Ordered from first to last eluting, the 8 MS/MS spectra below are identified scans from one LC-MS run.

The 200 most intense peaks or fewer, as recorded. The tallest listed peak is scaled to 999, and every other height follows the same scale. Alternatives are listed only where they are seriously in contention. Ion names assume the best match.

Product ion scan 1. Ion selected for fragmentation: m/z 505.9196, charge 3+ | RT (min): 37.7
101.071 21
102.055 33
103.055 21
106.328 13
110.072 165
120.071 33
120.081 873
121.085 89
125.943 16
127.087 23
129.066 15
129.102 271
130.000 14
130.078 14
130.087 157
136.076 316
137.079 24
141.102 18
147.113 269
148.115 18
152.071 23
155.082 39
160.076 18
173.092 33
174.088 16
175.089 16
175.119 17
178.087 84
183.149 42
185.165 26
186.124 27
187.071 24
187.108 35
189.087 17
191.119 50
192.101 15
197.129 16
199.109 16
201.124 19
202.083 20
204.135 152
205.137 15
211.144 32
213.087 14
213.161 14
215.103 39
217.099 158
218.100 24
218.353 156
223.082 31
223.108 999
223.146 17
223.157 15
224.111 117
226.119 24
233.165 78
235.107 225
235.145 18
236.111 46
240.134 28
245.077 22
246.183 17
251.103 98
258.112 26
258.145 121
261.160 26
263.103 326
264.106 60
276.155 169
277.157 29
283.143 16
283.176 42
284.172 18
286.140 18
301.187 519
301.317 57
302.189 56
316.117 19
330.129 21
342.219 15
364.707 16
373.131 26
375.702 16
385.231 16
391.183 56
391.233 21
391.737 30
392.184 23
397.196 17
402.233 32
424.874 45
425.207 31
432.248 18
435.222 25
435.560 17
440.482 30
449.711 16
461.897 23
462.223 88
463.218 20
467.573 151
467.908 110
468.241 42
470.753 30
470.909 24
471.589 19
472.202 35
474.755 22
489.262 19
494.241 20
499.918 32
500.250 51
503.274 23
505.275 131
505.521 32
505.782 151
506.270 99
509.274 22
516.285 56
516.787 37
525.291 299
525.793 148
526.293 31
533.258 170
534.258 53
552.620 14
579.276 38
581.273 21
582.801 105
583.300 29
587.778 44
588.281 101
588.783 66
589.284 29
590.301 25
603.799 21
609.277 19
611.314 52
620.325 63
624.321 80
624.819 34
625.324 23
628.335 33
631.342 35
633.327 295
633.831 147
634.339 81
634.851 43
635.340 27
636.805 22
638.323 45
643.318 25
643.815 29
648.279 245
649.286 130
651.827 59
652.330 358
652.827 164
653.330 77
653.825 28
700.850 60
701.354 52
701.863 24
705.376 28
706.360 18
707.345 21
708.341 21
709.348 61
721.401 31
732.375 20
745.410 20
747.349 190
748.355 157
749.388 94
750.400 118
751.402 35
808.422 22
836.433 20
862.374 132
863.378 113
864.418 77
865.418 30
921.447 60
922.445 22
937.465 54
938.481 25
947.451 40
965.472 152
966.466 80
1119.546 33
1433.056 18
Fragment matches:
ion	m/z
y1 +K	147.11
y2 +G	204.14
y3 +P	301.19
y4 +T	402.23
y7 +GTA	631.34
y10^2 +YRV	525.29
y11^2 +D	582.80
y12^2 +T	633.33
b2 +SY	251.10
y1-H2O	129.10
y1-NH3	130.09
y2-H2O	186.12
y2-NH3	187.11
y3-H2O	283.18
y10-H2O^2	516.29
y12-H2O^2	624.32
a2	223.11
precursor-H2O^3	499.92
VGT-H2O internal	240.13
VGT internal	258.15
Imm-Y	136.08
Imm-Y isotope	137.08
y1 isotope	148.12
y2 isotope	205.14
a2 isotope	224.11
y3 isotope	302.19
precursor-H2O^3 isotope	500.25
y10-H2O^2 isotope	516.79
y10^2 isotope	525.79
y10^2 2nd isotope	526.29
y11^2 isotope	583.30
y12-H2O^2 isotope	624.82
y12-H2O^2 2nd isotope	625.32
y12^2 isotope	633.83
Peptide: SYTDYRVGTATPGK
Confidence: 99%
Monoisotopic mass: 1514.7365 Da
Precursor error: +0.3 ppm
Matched intensity: 34%
Bonds covered: 8 of 13
Measured neutral mass: 1514.737 Da
Likely interfering peptide: FDVDAADEK (2+, m/z 505.23): b2 263.10, y2 276.16, y3 391.18, y4 462.22, y5 533.26, y6 648.28, y7 747.35, y8 862.37

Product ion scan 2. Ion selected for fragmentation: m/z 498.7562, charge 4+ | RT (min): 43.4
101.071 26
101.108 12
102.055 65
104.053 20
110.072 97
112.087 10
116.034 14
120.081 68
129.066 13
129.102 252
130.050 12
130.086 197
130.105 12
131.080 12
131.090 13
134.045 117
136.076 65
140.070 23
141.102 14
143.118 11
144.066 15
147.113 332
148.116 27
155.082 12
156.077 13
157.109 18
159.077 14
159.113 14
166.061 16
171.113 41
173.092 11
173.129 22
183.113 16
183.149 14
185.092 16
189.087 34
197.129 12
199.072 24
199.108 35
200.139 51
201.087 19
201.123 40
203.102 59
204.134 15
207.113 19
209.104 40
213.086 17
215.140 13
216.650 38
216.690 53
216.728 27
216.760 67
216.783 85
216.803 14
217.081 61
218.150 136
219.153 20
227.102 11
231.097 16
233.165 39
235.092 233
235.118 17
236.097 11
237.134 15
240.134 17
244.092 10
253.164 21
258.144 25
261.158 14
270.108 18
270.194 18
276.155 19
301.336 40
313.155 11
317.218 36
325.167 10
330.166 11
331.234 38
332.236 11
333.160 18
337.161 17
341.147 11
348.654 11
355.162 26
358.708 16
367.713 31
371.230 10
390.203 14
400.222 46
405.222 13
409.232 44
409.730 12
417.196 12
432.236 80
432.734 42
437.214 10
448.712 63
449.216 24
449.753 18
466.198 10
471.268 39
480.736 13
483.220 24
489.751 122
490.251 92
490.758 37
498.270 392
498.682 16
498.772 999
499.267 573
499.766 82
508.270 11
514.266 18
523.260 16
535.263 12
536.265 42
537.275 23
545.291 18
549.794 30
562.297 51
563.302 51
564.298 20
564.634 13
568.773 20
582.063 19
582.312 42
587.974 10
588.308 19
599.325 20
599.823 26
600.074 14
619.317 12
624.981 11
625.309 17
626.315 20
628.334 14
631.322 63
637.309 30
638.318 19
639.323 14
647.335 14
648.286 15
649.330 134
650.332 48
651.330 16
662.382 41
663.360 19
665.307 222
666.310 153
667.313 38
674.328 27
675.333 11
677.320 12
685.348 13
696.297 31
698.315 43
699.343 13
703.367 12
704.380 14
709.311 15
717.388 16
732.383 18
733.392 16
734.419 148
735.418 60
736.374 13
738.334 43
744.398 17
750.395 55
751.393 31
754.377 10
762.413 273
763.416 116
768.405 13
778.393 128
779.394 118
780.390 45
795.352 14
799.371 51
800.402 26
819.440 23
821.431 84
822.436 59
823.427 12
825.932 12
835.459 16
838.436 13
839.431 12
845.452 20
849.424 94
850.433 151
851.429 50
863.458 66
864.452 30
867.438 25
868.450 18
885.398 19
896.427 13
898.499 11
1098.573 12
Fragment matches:
ion	m/z
y1 +K	147.11
y2 +E	276.16
y6	662.38
y7^2 +H	400.22
y8 +V	898.50
y8^2	449.75
y9^2 +E	514.27
y10 +A	1098.57
y10^2	549.79
y11^2 +V	599.33
y15^3	564.30
y16^3 +A	587.97
b2 +TE	231.10
b6	696.30
b6^2	348.65
b7 +V	795.35
y1-H2O	129.10
y1-NH3	130.09
y2-H2O	258.14
y5-H2O	545.29
y13-H2O^2	704.38
y14-H2O^2	768.41
b2-H2O	213.09
b15-H2O^2	800.40
b16-NH3^2	850.43
a2	203.10
TVE internal	330.17
AHQ internal	337.16
STVE internal	417.20
AEVH internal	437.21
Imm-Q	101.07
Imm-K	101.11
Imm-E	102.06
Imm-H	110.07
y1-H2O isotope	130.11
y1-NH3 isotope	131.09
y1 isotope	148.12
y15^3 isotope	564.63
y16^3 isotope	588.31
y11^2 isotope	599.82
Peptide: TEAHQEVVAEVHVSTVEK
Confidence: 99%
Monoisotopic mass: 1990.9960 Da
Precursor error: -0.1 ppm
Matched intensity: 19%
Bonds covered: 11 of 17
Measured neutral mass: 1990.996 Da
Likely interfering peptide: RFTMELAK (2+, m/z 498.27): y2 218.15, y3 331.23, b3 405.22, b4 536.27, b5 665.31, b6 778.39, y7 839.43, b7 849.42

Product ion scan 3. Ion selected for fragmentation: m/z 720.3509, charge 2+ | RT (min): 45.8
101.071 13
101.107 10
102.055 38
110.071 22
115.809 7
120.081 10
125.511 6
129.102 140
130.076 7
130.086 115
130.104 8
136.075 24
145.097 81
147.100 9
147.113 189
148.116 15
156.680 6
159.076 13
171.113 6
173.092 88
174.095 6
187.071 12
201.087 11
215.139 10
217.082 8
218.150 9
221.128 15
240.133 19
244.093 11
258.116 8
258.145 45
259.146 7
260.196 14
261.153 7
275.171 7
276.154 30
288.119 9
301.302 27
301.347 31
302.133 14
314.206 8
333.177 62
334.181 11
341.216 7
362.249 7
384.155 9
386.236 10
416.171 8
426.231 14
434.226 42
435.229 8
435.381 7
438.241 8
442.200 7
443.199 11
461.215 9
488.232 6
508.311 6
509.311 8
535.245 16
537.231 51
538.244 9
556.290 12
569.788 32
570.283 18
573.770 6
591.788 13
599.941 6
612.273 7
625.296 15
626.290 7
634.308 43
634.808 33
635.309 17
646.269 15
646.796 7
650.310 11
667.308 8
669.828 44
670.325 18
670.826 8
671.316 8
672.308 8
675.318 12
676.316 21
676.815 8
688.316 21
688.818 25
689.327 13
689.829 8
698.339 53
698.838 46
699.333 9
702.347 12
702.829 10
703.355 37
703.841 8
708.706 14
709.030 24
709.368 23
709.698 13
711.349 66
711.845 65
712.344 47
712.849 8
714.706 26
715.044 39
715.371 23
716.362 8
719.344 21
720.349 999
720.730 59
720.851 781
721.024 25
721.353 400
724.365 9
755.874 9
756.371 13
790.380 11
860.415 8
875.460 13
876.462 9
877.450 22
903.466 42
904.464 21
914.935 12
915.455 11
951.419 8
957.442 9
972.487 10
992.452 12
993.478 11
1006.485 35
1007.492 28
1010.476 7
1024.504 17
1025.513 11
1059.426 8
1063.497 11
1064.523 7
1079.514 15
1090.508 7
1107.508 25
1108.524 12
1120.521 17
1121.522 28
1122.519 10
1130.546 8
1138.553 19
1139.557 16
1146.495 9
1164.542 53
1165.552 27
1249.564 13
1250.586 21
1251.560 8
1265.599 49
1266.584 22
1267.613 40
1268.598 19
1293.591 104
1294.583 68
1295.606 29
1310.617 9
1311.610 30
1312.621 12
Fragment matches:
ion	m/z
y1 +K	147.11
y2 +E	276.15
y3 +G	333.18
y4 +T	434.23
y5 +C	537.23
y6 +L	650.31
y8 +RA	877.45
y9 +F	1024.50
y10 +N	1138.55
y10^2	569.79
y11 +E	1267.61
y11^2	634.31
y12^2 +A	669.83
b2 +TA	173.09
b3 +E	302.13
b4 +N	416.17
b7 +FRA	790.38
b8 +L	903.47
b9 +C	1006.49
b10 +T	1107.51
b11 +G	1164.54
b12 +E	1293.59
y1-H2O	129.10
y1-NH3	130.09
y2-H2O	258.15
y7-H2O	703.36
y8-NH3	860.42
y10-NH3	1121.52
y11-NH3	1250.59
y11-H2O^2	625.30
b10-NH3	1090.51
b11-H2O^2	573.77
a2	145.10
a12	1265.60
precursor-H2O^2	711.35
precursor^2	720.35
TG internal	159.08
GE internal	187.07
AE internal	201.09
EN internal	244.09
TGE internal	288.12
Imm-K	101.11
Imm-E	102.06
Imm-F	120.08
y1-H2O isotope	130.10
y1 isotope	148.12
b2 isotope	174.10
y2-H2O isotope	259.15
y3 isotope	334.18
y4 isotope	435.23
y11^2 isotope	634.81
y11^2 2nd isotope	635.31
y12^2 isotope	670.33
y12^2 2nd isotope	670.83
precursor-H2O^2 isotope	711.85
precursor-H2O^2 2nd isotope	712.34
precursor-H2O^2 3rd isotope	712.85
precursor^2 isotope	720.85
precursor^2 2nd isotope	721.35
b8 isotope	904.46
b9 isotope	1007.49
y9 isotope	1025.51
y10-NH3 isotope	1122.52
y10 isotope	1139.56
b11 isotope	1165.55
Peptide: TAENFRALCTGEK
Confidence: 99%
Monoisotopic mass: 1438.6875 Da
Precursor error: -0.2 ppm
Matched intensity: 74%
Bonds covered: 11 of 12
Measured neutral mass: 1438.687 Da

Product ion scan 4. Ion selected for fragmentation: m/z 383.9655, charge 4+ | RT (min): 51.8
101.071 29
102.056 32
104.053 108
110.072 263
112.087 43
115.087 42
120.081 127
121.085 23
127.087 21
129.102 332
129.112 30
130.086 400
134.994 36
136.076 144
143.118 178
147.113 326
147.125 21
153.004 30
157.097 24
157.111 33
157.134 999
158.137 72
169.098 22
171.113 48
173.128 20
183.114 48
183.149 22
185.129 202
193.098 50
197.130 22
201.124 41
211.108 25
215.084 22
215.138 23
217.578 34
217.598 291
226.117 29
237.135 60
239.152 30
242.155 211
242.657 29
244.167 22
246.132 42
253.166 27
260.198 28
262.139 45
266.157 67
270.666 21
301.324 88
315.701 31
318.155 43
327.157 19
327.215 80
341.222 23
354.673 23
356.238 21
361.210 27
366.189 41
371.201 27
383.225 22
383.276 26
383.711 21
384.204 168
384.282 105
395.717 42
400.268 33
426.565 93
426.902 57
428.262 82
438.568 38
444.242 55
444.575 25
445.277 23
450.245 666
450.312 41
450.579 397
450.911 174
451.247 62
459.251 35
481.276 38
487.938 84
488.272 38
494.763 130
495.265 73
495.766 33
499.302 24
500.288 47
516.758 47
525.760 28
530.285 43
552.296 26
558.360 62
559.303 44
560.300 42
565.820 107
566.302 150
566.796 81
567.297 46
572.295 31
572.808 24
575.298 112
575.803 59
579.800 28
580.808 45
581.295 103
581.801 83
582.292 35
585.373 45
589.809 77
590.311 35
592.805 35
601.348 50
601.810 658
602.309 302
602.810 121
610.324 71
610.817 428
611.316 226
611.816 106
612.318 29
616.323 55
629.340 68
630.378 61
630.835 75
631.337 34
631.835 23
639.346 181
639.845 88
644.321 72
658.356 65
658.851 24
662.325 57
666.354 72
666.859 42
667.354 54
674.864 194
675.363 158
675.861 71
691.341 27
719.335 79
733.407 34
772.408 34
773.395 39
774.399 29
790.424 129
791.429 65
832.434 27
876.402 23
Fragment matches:
ion	m/z
y1 +K	147.11
y2 +D	262.14
y3 +V	361.21
y5^2 +IR	315.70
y6 +C	733.41
y7 +G	790.42
y7^2	395.72
y10^2 +RTM	589.81
y11^2 +V	639.35
y11^3	426.57
y12^2 +A	674.86
y12^3	450.25
y13^3 +L	487.94
b2 +AL	185.13
y1-H2O	129.10
y1-NH3	130.09
y4-H2O	499.30
y4-NH3	500.29
y7-H2O	772.41
y7-NH3	773.40
y10-H2O^2	580.81
y10-NH3^2	581.30
y11-NH3^2	630.84
y12-NH3^2	666.35
a2	157.13
AV-CO internal	143.12
AV internal	171.11
AVR internal	327.22
RVD internal	371.20
AVRT internal	428.26
Imm-M	104.05
Imm-R-NH3	112.09
Imm-R	129.11
a2 isotope	158.14
y11^3 isotope	426.90
y12^3 isotope	450.58
y12^3 2nd isotope	450.91
y12^3 3rd isotope	451.25
y13^3 isotope	488.27
y10-NH3^2 isotope	581.80
y10^2 isotope	590.31
y11-NH3^2 isotope	631.34
y11-NH3^2 2nd isotope	631.84
y11^2 isotope	639.85
y12-NH3^2 isotope	666.86
y12^2 isotope	675.36
y12^2 2nd isotope	675.86
y7-NH3 isotope	774.40
y7 isotope	791.43
Peptide: ALAVRTMGCIRVDK
Confidence: 99%
Monoisotopic mass: 1531.8327 Da
Precursor error: +0.1 ppm
Matched intensity: 48%
Bonds covered: 10 of 13
Measured neutral mass: 1531.833 Da

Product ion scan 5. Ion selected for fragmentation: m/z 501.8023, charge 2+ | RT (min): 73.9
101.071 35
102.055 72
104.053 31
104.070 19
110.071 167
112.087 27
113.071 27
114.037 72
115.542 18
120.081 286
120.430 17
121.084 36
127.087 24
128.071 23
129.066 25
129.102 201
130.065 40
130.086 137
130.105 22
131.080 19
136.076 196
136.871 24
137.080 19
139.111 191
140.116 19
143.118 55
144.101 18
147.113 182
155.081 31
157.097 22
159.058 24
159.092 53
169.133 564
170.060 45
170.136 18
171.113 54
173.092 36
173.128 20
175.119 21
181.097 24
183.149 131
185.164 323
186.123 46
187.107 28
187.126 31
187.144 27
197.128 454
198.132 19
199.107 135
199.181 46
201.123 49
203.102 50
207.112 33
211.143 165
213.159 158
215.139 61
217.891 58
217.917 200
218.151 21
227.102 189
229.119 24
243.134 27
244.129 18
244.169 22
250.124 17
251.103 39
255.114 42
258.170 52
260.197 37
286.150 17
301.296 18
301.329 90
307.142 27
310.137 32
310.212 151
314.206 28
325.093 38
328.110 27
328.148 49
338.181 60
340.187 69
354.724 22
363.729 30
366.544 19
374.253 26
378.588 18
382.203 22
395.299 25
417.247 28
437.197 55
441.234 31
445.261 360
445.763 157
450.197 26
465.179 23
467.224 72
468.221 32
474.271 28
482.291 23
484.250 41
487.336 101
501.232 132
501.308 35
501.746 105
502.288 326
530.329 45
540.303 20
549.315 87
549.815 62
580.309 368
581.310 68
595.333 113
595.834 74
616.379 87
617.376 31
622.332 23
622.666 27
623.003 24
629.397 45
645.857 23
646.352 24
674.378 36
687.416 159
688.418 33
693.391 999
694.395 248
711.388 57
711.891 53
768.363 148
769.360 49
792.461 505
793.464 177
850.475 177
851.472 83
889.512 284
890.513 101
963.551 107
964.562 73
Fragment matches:
ion	m/z
y1 +K	147.11
y7	693.39
y8 +V	792.46
y9 +P	889.51
y9^2	445.26
b2 +LP	211.14
b3 +V	310.21
y1-H2O	129.10
y1-NH3	130.09
a2	183.15
y1-H2O isotope	130.11
y9^2 isotope	445.76
y7 isotope	694.40
y8 isotope	793.46
y9 isotope	890.51
Peptide: LPVPPAPPSK
Confidence: 85%
Monoisotopic mass: 1001.5910 Da
Precursor error: -0.9 ppm
Matched intensity: 31%
Bonds covered: 4 of 9
Measured neutral mass: 1001.590 Da
Likely interfering peptide: VLTPELYAELRAK (3+, m/z 501.62): b2 213.16, y2 218.15, b3 314.21, y3 374.25, y4 487.34, b5 540.30, y5 616.38, y6 687.42, y7 850.48

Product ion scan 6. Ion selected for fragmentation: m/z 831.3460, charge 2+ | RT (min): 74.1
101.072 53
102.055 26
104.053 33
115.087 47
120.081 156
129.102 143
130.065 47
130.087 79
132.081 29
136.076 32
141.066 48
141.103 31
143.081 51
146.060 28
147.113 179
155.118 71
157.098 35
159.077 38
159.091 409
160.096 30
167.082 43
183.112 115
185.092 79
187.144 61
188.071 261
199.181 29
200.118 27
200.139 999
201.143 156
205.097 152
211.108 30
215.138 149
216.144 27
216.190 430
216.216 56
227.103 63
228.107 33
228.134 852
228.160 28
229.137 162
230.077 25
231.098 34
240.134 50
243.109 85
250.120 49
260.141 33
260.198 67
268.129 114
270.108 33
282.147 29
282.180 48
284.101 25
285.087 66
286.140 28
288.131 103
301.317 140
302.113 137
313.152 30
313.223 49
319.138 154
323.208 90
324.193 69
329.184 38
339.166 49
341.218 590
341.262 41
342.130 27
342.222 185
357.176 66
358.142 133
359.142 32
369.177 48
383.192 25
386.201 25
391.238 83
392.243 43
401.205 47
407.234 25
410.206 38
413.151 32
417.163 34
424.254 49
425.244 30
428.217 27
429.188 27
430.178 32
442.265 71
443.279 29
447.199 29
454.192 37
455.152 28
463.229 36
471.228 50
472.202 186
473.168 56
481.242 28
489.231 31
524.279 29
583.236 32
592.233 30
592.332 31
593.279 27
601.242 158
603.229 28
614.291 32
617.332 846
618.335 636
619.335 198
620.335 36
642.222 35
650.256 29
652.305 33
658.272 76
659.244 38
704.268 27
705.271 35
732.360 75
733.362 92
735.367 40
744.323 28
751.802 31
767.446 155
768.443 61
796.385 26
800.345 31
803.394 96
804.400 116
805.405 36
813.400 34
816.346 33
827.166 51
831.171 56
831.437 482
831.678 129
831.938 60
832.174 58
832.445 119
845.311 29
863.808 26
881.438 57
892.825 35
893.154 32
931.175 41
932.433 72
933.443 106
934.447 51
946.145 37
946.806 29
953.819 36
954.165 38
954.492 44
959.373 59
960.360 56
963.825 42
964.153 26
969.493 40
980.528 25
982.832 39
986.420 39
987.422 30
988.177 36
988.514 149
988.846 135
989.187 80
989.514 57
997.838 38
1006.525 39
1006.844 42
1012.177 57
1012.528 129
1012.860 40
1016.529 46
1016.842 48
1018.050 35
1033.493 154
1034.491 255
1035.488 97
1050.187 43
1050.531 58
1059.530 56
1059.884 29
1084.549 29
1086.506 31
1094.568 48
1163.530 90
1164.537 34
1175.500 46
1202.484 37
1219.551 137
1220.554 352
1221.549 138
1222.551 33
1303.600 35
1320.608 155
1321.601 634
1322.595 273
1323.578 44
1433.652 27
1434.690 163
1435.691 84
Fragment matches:
ion	m/z
y1 +W	205.10
y2 +N	319.14
y3 +Q	447.20
b2 +AA	143.08
b3 +P	240.13
b5 +ST	428.22
b9	800.35
b10 +W	986.42
y2-NH3	302.11
y3-H2O	429.19
y5-NH3	659.24
b5-H2O	410.21
b6-H2O	481.24
a2	115.09
Imm-Q	101.07
Imm-E	102.06
Imm-W	159.09
Imm-W isotope	160.10
b10 isotope	987.42
Peptide: AAPSTADEGWDNQNW
Confidence: 90%
Monoisotopic mass: 1660.6754 Da
Precursor error: +1.2 ppm
Matched intensity: 8%
Bonds covered: 8 of 14
Measured neutral mass: 1660.677 Da
Likely interfering peptide: NLLTGETEADPEMIK (2+, m/z 830.91): y1 147.11, b2 228.13, y2 260.20, b3 341.22, y3 391.24, b4 442.27, y5 617.33, y6 732.36, y7 803.39, y8 932.43, y9 1033.49, y11 1219.55

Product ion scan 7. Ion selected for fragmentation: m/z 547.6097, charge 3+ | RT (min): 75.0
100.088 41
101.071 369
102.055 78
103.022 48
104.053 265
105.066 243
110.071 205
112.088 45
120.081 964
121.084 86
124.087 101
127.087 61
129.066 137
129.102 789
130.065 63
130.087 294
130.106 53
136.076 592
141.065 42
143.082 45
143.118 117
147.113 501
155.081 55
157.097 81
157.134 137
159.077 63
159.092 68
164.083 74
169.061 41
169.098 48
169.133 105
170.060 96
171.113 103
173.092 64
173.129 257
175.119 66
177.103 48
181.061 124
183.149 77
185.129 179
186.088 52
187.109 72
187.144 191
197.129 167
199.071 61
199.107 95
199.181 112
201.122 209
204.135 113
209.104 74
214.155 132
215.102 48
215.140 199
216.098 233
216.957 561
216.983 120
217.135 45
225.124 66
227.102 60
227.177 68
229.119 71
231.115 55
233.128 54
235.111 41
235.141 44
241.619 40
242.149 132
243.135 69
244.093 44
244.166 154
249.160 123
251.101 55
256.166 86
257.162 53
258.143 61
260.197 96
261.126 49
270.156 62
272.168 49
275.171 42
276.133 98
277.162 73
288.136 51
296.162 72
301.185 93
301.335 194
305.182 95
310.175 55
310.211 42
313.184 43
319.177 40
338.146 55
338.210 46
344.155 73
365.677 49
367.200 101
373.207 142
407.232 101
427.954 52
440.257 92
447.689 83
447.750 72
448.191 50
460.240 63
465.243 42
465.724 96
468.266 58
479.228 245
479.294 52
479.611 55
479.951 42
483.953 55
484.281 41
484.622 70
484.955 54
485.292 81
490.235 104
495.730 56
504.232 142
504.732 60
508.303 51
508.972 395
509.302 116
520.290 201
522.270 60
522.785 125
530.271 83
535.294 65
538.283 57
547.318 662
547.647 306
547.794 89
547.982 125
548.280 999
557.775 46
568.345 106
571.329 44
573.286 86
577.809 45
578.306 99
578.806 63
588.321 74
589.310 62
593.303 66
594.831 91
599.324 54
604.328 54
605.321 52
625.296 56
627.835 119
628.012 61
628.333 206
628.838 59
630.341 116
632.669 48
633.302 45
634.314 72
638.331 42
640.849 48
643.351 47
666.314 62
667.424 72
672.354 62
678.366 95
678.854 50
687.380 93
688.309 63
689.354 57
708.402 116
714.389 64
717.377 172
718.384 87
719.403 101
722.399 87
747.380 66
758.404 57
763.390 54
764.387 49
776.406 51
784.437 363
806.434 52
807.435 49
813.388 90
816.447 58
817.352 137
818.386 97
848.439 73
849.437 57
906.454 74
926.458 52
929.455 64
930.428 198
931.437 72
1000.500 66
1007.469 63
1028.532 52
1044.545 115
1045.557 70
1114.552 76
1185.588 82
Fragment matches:
ion	m/z
y1 +K	147.11
y3 +PE	373.21
y3^2	187.11
y6 +GLS	630.34
y7 +S	717.38
y8 +V	816.45
b2 +TI	215.14
b5 +GST	460.24
y1-H2O	129.10
y1-NH3	130.09
y2-H2O	258.14
y10-H2O	1000.50
y12-NH3^2	633.30
b2-H2O	197.13
b9-H2O	906.45
a2	187.14
a3	244.17
Imm-E	102.06
Imm-M	104.05
Imm-Y	136.08
y1-H2O isotope	130.11
y7 isotope	718.38
Peptide: TIGSTYMAVSGLSPEK
Confidence: 90%
Monoisotopic mass: 1639.8127 Da
Precursor error: -3.3 ppm
Matched intensity: 19%
Bonds covered: 7 of 15
Measured neutral mass: 1639.807 Da

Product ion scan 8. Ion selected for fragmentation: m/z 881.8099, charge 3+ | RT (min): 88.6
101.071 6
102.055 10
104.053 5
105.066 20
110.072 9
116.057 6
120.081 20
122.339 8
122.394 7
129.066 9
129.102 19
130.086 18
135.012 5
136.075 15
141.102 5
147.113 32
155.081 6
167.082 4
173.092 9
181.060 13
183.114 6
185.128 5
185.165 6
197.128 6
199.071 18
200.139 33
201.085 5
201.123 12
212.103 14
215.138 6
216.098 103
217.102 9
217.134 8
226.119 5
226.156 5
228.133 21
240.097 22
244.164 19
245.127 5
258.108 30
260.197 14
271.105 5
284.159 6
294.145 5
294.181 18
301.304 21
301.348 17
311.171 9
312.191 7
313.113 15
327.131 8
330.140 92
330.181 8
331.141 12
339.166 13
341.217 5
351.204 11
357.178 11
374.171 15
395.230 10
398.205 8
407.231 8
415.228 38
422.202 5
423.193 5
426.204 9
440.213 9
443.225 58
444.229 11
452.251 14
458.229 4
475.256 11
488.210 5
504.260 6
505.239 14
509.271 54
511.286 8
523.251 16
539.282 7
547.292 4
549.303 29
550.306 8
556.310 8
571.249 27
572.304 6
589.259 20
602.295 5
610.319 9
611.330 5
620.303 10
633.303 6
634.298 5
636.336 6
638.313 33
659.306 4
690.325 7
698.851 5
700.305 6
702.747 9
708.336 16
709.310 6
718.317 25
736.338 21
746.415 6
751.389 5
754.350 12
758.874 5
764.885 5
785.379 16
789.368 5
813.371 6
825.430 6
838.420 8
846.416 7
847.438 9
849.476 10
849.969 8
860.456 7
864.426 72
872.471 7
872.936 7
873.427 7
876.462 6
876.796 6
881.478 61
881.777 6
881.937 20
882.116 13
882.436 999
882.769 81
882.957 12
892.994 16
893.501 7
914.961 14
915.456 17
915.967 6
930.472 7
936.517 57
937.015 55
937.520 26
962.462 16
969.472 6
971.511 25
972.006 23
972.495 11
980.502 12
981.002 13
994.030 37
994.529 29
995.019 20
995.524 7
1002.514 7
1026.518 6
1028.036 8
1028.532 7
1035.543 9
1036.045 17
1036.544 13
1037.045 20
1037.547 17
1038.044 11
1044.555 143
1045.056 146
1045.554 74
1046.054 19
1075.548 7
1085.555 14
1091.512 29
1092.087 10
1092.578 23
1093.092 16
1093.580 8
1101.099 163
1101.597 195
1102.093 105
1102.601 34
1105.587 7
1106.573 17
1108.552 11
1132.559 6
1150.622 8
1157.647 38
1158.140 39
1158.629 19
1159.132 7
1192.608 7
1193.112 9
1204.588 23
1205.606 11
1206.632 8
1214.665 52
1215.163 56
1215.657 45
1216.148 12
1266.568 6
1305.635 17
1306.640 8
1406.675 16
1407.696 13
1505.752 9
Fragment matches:
ion	m/z
y1 +K	147.11
y2 +L	260.20
y16^2	892.99
y17^2 +S	936.52
y18^2 +D	994.03
y19^2 +T	1044.56
y20^2 +I	1101.10
y21^2 +I	1157.65
y22^2 +N	1214.67
b2 +SQ	216.10
b3 +N	330.14
b4 +I	443.23
b5 +I	556.31
b22^2	1192.61
y1-H2O	129.10
y1-NH3	130.09
y19-H2O^2	1035.54
y19-NH3^2	1036.05
y20-H2O^2	1092.09
y20-NH3^2	1092.58
b2-NH3	199.07
b3-NH3	313.11
b5-NH3	539.28
a4	415.23
AE-CO internal	173.09
SL-H2O internal	183.11
AI internal	185.13
IT-H2O internal	197.13
NI-CO internal	200.14
AE internal	201.09
SL internal	201.12
IT internal	215.14
NI internal	228.13
NII internal	341.22
Imm-Q	101.07
Imm-E	102.06
b2 isotope	217.10
b3 isotope	331.14
b4 isotope	444.23
y16^2 isotope	893.50
y17^2 isotope	937.02
y17^2 2nd isotope	937.52
y18^2 isotope	994.53
y19-NH3^2 isotope	1036.54
y19-NH3^2 2nd isotope	1037.05
y19-NH3^2 3rd isotope	1037.55
y19^2 isotope	1045.06
y19^2 2nd isotope	1045.55
y19^2 3rd isotope	1046.05
y20^2 isotope	1101.60
y20^2 2nd isotope	1102.09
y20^2 3rd isotope	1102.60
y21^2 isotope	1158.14
b22^2 isotope	1193.11
y22^2 isotope	1215.16
y22^2 2nd isotope	1215.66
Peptide: SQNIITDSSSLNAEAIRQRLADLK
Confidence: 90%
Monoisotopic mass: 2642.3988 Da
Precursor error: +3.4 ppm
Matched intensity: 43%
Bonds covered: 9 of 23
Measured neutral mass: 2642.408 Da

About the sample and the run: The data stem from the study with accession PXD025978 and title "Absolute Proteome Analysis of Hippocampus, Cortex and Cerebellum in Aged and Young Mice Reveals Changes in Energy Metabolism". The specimen is from Mus musculus. Experimental condition: strain: C57BL/10J; extract: SDS lysate, MED FASP LysC and trypsin digest. The proteins had been digested by trypsin. Instrument and fragmentation method: Q Exactive HF, HCD.